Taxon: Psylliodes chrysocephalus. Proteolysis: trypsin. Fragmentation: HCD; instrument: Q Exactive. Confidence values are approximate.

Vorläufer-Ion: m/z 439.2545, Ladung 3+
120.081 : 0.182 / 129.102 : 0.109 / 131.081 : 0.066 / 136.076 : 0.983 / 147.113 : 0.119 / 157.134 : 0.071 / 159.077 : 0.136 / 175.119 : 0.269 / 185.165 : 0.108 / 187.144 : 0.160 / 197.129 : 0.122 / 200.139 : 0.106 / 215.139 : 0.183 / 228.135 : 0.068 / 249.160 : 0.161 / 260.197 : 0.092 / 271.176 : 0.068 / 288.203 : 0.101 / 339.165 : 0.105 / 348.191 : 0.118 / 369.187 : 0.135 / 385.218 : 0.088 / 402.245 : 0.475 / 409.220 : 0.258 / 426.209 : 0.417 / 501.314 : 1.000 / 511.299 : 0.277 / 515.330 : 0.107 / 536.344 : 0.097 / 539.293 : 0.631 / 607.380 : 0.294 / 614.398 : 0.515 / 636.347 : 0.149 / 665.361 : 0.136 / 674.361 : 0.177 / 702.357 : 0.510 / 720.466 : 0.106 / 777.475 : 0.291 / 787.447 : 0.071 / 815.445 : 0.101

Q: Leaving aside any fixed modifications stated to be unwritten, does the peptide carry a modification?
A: No, none to report.

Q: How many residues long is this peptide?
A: 11 residues long.

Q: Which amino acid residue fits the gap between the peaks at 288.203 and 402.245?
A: A gap of 114.042 fits asparagine (N), residue mass 114.043.

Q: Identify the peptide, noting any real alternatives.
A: RPDGIYIVNLR
Probability correct: 99%

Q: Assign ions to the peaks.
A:
175.119  y1
288.203  y2
402.245  y3
501.314  y4
614.398  y5
369.187  b3
426.209  b4
539.293  b5
702.357  b6
815.445  b7
271.176  y2-NH3
385.218  y3-NH3
511.299  a5
674.361  a6
787.447  a7
200.139  int(NL-CO)
228.135  int(NL)
136.076  imm Y